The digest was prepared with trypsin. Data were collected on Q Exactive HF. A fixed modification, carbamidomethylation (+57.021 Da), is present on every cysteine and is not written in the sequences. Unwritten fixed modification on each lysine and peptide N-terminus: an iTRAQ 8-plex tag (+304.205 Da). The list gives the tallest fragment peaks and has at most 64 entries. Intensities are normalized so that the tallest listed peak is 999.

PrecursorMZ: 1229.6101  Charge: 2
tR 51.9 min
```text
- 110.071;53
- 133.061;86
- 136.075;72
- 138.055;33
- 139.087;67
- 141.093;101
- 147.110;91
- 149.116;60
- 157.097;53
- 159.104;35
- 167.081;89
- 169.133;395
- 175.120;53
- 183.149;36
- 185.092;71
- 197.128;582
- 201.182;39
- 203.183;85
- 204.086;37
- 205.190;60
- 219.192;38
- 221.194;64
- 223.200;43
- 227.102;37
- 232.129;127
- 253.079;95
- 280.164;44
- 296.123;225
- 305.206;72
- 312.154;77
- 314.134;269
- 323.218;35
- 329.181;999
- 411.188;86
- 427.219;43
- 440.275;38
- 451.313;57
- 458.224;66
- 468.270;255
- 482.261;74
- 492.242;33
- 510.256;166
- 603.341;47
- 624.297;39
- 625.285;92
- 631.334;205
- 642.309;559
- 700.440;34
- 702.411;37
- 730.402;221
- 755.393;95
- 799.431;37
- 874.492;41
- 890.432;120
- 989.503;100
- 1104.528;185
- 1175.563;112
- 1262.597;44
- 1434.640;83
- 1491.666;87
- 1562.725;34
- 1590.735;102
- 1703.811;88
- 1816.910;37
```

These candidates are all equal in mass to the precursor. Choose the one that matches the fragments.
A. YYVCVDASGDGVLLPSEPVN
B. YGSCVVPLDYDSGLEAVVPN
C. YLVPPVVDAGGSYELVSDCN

Selected: A, YYVCVDASGDGVLLPSEPVN.

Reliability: 99%
Matched peaks: y1 (133.06), Imm-Y (136.08), GV internal (157.10), PS-H2O internal (167.08), PV-CO internal (169.13), PS internal (185.09), PV internal (197.13), EP internal (227.10), y2 (232.13), PSE-H2O internal (296.12), y3-NH3 (312.15), PSE internal (314.13), y3 (329.18), PSEP internal (411.19), LPSE internal (427.22), a1 (440.28), y4 (458.22), b1 (468.27), PSEPV internal (510.26), a2 (603.34), y6-H2O (624.30), y6-NH3 (625.29), b2 (631.33), y6 (642.31), a3 (702.41), b3 (730.40), y7 (755.39), b4 (890.43), b5 (989.50), b6 (1104.53), b7 (1175.56), b8 (1262.60), b10 (1434.64), b11 (1491.67), b12 (1590.74), b13 (1703.81), b14 (1816.91)